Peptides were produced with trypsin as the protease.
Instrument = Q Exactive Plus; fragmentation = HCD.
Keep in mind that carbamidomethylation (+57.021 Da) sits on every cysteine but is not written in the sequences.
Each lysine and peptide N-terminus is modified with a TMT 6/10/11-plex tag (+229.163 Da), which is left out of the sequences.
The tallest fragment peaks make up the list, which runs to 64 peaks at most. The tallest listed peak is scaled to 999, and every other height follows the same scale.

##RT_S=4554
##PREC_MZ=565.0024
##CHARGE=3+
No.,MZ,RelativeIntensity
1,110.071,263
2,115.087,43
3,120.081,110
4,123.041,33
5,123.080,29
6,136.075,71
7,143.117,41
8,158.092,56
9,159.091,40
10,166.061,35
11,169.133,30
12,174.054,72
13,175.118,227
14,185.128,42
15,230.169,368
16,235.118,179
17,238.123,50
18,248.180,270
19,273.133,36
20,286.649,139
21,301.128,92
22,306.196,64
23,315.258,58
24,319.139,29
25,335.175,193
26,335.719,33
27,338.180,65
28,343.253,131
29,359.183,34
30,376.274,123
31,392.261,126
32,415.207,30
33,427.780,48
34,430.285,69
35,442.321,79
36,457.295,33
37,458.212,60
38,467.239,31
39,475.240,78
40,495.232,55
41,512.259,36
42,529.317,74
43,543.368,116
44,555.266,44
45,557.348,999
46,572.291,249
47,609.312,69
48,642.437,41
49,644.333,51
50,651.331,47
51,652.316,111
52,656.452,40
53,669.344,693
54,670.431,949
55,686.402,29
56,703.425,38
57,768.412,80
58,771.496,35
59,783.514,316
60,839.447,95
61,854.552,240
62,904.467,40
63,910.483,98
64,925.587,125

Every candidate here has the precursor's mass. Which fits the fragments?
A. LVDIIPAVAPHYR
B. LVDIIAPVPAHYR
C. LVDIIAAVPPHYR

LVDIIAAVPPHYR, choice C.

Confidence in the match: almost certain
Labelled peaks: y1 (175.118), y2 (338.180), y3 (475.240), y3++ (238.123), y4 (572.291), y4++ (286.649), y5 (669.344), y5++ (335.175), y6 (768.412), y7 (839.447), y8 (910.483), b1 (343.253), b2 (442.321), b3 (557.348), b4 (670.431), b5 (783.514), b6 (854.552), b7 (925.587), y1-NH3 (158.092), y3-NH3 (458.212), y4-NH3 (555.266), y5-NH3 (652.316), a1 (315.258), a4 (642.437), internal-IA (185.128), internal-PH (235.118), internal-HY-CO (273.133), internal-HY (301.128), internal-PPHY (495.232), H immonium (110.071), Y immonium (136.075), whole tag (230.169)